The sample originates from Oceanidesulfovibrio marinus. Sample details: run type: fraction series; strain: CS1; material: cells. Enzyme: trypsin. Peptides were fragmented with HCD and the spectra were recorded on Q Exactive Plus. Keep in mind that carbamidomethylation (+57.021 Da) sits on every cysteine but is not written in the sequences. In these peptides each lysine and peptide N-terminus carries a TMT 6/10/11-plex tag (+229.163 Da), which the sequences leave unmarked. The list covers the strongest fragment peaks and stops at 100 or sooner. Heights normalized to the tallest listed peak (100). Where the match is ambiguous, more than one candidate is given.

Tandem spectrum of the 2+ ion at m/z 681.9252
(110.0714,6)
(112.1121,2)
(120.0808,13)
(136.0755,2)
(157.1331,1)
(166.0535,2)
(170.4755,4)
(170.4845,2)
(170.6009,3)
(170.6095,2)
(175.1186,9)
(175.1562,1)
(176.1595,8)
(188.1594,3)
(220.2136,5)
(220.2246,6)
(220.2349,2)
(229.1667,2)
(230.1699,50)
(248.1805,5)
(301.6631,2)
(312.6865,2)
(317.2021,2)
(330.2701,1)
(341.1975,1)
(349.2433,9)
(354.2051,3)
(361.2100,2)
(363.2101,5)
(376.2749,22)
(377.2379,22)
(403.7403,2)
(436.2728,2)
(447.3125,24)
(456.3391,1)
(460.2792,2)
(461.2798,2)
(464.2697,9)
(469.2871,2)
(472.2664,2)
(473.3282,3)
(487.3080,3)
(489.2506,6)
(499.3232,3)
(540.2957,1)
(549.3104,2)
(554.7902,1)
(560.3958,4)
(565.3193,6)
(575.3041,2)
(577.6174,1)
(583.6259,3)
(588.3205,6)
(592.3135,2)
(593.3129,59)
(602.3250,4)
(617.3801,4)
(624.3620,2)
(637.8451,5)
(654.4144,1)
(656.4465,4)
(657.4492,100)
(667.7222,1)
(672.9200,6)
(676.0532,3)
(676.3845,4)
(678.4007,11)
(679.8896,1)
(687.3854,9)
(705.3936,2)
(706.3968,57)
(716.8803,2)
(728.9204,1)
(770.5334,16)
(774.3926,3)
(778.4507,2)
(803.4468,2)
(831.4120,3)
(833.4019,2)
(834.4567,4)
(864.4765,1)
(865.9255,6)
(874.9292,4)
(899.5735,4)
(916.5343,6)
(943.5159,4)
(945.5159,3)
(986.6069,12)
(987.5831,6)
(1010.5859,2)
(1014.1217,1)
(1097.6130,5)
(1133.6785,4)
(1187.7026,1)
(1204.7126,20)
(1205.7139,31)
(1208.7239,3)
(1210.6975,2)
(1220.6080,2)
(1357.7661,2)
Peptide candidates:
- FSEIPIAK, 99%
Modifications: only the fixed ones
Molecular formula: C59[13C]8H109N11[15N]2O16
Monoisotopic mass: 1361.8324 Da
Explained intensity: 61%
Cleavages seen: 7 of 7
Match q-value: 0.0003
Neutral mass: 1361.836 Da
Assignments:
  376.2749 y1
  447.3125 y2
  560.3958 y3
  657.4492 y4
  770.5334 y5
  899.5735 y6
  986.6069 y7
  377.2379 b1
  464.2697 b2
  593.3129 b3
  706.3968 b4
  803.4468 b5
  916.5343 b6
  575.3041 b3-H2O
  349.2433 a1
  436.2728 a2
  565.3193 a3
  678.4007 a4
  672.9200 precursor-H2O^2
  120.0808 imm. F
  230.1699 cleaved tag